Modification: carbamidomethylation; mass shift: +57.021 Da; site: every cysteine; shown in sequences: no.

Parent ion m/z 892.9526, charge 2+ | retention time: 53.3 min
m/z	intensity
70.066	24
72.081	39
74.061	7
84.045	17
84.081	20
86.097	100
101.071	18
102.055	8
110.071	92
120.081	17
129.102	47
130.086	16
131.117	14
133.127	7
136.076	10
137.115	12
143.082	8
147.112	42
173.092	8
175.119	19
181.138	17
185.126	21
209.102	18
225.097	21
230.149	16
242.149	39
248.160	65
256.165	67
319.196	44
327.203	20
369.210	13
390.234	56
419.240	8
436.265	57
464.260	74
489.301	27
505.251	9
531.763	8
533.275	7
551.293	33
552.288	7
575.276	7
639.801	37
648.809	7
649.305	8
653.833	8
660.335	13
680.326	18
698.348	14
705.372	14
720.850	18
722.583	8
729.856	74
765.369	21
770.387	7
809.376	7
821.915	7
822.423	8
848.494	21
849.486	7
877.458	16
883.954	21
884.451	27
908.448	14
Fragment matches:
ion	m/z
y1+	147.11
y2+	248.16
y3+	319.20
y4+	390.23
y5+	489.30
y7+	705.37
y9+	877.46
y14++	729.86
y15++	765.37
y16++	821.92
b2+	143.08
b3+	256.17
b4+	327.20
b5+	464.26
b6+	551.29
b8+	809.38
b9+	908.45
b10++	505.25
b13++	648.81
y1-H2O+	129.10
y1-NH3+	130.09
y2-H2O+	230.15
y14-H2O++	720.85
b11-H2O++	531.76
b12-H2O++	575.28
b13-H2O++	639.80
a5+	436.27
parent-H2O++	883.95
int(TA)	173.09
int(AL)	185.13
int(AH)	209.10
int(HS)	225.10
int(VAA)	242.15
imm(V)	72.08
imm(T)	74.06
imm(E-H2O)	84.05
imm(K-NH3)	84.08
imm(L/I)	86.10
imm(E)	102.06
imm(H)	110.07
y16++ M+1	822.42
parent-H2O++ M+1	884.45
Proposed peptide: AALAHSEEVTASQ(+0.98)VAATK
Match probability: 0.99
Calculated monoisotopic mass: 1783.8952 Da
Backbone bonds with an ion: 14 of 17
Species: Homo sapiens
Observed mass: 1783.891 Da

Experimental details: Sampled organism(s): Homo sapiens. The sample: strain: U2OS; material: cells; extract: nuclear fraction; method: SILAC labelling, Q Exactive. Proteins were cut into peptides with trypsin. Dissociation method: HCD.